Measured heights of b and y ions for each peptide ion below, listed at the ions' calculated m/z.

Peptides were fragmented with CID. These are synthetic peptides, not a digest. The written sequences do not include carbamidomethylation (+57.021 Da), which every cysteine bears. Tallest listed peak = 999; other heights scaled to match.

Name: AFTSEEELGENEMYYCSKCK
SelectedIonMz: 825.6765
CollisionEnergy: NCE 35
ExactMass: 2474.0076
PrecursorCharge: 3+
mz: [307.143, 320.160, 341.654, 407.193, 423.186, 435.238, 504.717, 522.270, 536.235, 570.238, 634.759, 665.278, 682.301, 691.781, 756.302, 784.813, 794.320, 841.355, 845.364, 905.876, 907.404, 964.426, 970.397, 1008.428, 1084.943, 1093.468, 1139.468, 1164.958, 1202.493, 1207.511, 1382.554, 1467.594, 1568.618, 1681.702]
y: [16, 75, 15, 17, 28, 8, 38, 15, 57, 34, 22, 45, 21, 67, 197, 999, 114, 470, 20, 371, 346, 34, 851, 19, 11, 26, 11, 2, 12, 9, 1, 7, 4, 3]
ann: ["y2", "b3", "y5++", "b4", "y6++", "y3", "y7++", "y4", "b5", "y8++", "y9++", "b6", "y5", "y10++", "y11++", "y12++", "b7", "y13++", "y6", "y14++", "b8", "b9", "y15++", "y7", "b18++", "b10", "y8", "b19++", "y19++", "b11", "y10", "b13", "y12", "y13"]

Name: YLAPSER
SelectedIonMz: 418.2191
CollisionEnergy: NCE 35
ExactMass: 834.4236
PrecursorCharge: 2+
mz: [175.119, 277.155, 280.145, 304.162, 336.687, 348.192, 391.194, 445.245, 488.246, 532.277, 559.283, 661.319, 672.367]
y: [6, 754, 73, 4, 4, 447, 14, 3, 749, 1, 999, 3, 39]
ann: ["y1", "b2", "y5++", "y2", "y6++", "b3", "y3", "b4", "y4", "b5", "y5", "b6", "y6"]

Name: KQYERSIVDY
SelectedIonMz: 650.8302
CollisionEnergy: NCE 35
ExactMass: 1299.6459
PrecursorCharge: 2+
mz: [182.081, 257.161, 297.108, 353.188, 396.177, 396.704, 420.224, 441.222, 453.246, 502.780, 509.261, 549.267, 560.293, 586.783, 596.293, 705.368, 752.394, 792.400, 881.436, 905.484, 1004.552, 1044.500, 1119.579, 1172.558]
y: [2, 13, 56, 2, 24, 7, 11, 2, 69, 270, 2, 16, 999, 15, 6, 18, 53, 7, 40, 77, 73, 185, 13, 171]
ann: ["y1", "b2", "y2", "b5++", "y3", "b6++", "b3", "y7++", "b7++", "b8++", "y4", "b4", "b9++", "y9++", "y5", "b5", "y6", "b6", "y7", "b7", "b8", "y8", "b9", "y9"]

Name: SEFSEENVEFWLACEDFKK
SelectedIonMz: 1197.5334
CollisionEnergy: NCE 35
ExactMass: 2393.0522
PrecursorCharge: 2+
mz: [364.150, 422.276, 451.182, 537.303, 580.225, 666.346, 672.326, 709.268, 786.382, 823.310, 826.376, 843.403, 897.413, 907.925, 922.379, 972.446, 1010.498, 1015.962, 1051.422, 1124.481, 1154.017, 1196.577, 1198.490, 1343.645, 1384.569, 1472.688, 1497.653, 1568.690, 1571.756, 1685.799, 1728.721, 1814.842, 1857.764, 1943.884, 1972.791]
y: [13, 81, 7, 86, 25, 95, 5, 51, 7, 48, 424, 53, 821, 85, 316, 103, 819, 379, 185, 36, 151, 1, 15, 714, 168, 999, 164, 103, 228, 275, 23, 146, 19, 22, 69]
ann: ["b3", "y3", "b4", "y4", "b5", "y5", "y10++", "b6", "y12++", "b7", "y6", "y13++", "y7", "y14++", "b8", "y15++", "y8", "y16++", "b9", "b18++", "y18++", "y9", "b10", "y10", "b11", "y11", "b12", "b13", "y12", "y13", "b14", "y14", "b15", "y15", "b16"]

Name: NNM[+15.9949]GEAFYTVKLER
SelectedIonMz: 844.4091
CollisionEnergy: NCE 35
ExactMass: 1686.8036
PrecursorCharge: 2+
mz: [304.162, 376.129, 417.246, 433.150, 528.298, 545.341, 562.193, 628.338, 633.230, 636.290, 644.409, 656.848, 692.832, 730.366, 745.457, 757.353, 780.298, 787.388, 908.520, 943.361, 1044.409, 1055.588, 1126.625, 1143.478, 1255.668, 1271.573, 1312.690, 1384.657, 1459.725, 1513.699, 1573.768]
y: [87, 85, 350, 30, 77, 622, 89, 25, 41, 7, 250, 75, 4, 455, 616, 48, 999, 310, 779, 54, 49, 712, 968, 61, 136, 18, 535, 55, 50, 128, 1]
ann: ["y2", "b3", "y3", "b4", "y8++", "y4", "b5", "y10++", "b6", "b11++", "y5", "y11++", "b12++", "y12++", "y6", "b13++", "b7", "y13++", "y7", "b8", "b9", "y8", "y9", "b10", "y10", "b11", "y11", "b12", "y12", "b13", "y13"]